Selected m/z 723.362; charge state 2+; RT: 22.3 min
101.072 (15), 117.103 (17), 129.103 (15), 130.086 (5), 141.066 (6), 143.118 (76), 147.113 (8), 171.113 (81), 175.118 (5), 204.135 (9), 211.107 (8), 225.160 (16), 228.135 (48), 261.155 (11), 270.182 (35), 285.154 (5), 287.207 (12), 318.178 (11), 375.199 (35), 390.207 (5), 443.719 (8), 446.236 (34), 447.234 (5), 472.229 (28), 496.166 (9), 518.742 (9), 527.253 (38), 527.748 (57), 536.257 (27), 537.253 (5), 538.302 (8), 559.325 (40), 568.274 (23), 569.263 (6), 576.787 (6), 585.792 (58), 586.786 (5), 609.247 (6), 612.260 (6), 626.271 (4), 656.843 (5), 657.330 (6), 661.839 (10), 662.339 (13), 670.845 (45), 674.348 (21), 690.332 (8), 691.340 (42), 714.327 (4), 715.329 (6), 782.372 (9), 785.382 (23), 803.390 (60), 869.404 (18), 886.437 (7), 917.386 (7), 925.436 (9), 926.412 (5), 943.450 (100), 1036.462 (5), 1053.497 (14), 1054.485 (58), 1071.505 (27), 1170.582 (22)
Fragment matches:
101.072,imm Q
129.103,y1-18
130.086,y1-17
143.118,a2
147.113,y1
171.113,b2
204.135,y2
228.135,int VQ
261.155,y3
270.182,b3
285.154,int VQG
318.178,y4
375.199,y5
446.236,y6
559.325,y7
674.348,y8
785.382,y9-18
803.390,y9
1053.497,b10-18
1054.485,b10-17
1071.505,b10
What it could be:
* GIVQGM[Carbamidomethyl]EDIAGGGGK [medium]
Measured neutral mass: 1444.709 Da

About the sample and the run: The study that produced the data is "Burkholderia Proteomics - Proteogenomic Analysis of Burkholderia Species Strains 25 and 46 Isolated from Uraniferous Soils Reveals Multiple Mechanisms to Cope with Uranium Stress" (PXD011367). The sample was sourced from Burkholderia sp. H5.7(2011). Recorded for this sample: strain: SRS-46; genome: SAMN08567954; material: cells; treatment: untreated (no uranium); dose: 0 µM uranium; time: 1 day; medium: 4 M medium with 0.04% yeast extract. The protease here was trypsin. Instrument used: Q Exactive.